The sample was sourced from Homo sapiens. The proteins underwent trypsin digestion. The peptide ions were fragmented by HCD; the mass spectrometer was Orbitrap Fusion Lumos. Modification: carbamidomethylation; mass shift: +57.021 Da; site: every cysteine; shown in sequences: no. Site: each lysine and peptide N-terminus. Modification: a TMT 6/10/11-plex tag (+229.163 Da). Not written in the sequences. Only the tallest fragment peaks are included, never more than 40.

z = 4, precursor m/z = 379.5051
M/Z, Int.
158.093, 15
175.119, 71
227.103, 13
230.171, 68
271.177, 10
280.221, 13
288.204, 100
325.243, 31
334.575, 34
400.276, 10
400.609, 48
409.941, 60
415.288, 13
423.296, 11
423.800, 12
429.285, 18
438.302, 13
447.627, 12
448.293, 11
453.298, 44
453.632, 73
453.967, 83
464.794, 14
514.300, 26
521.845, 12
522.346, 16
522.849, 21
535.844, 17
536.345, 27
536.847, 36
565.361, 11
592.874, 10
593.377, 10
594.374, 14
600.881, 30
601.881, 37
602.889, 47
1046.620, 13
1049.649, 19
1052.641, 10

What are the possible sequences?
KGKPELR, fairly confident

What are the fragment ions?
y1-NH3 = 158.093, y1 = 175.119, whole tag = 230.171, y2-NH3 = 271.177, y2 = 288.204, b3+++ = 334.575, b5+++ = 409.941, y6++ = 464.794, y4 = 514.300

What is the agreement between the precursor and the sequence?
Calc. m/z 379.5051, error 0.0 ppm.

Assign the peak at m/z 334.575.
m/z 334.575 is identified as b3+++, representing the first 3 residues (KGK), charge 3+.